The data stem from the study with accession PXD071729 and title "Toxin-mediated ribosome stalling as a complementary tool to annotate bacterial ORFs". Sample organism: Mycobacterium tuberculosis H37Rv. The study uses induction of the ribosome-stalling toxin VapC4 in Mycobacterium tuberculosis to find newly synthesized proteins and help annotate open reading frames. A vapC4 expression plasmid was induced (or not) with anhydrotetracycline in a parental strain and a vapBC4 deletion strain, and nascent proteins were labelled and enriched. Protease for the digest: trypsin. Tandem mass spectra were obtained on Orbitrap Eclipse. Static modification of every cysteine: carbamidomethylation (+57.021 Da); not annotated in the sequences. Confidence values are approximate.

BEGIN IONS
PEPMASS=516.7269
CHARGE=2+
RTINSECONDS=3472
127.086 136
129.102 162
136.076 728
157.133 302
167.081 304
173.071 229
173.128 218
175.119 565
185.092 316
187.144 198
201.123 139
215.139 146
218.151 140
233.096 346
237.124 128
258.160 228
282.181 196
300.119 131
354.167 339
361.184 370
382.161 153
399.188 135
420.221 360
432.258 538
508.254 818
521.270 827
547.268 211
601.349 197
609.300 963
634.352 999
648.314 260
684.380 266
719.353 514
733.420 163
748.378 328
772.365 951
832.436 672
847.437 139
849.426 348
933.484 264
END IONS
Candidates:
  EMYTFADR: 99%
PTMs: none; Chemical formula: C45H65N11O15S; Theoretical neutral mass: 1031.4382 Da; Matched intensity: 33%; Bonds covered: 5 of 7; Observed mass: 1031.439 Da; Order taken from the database: E1-M2, A6-D7
What each peak is:
mz,ion
136.08,immonium Y
175.12,y1
233.10,a2
361.18,y3
508.25,y4
609.30,y5
772.37,y6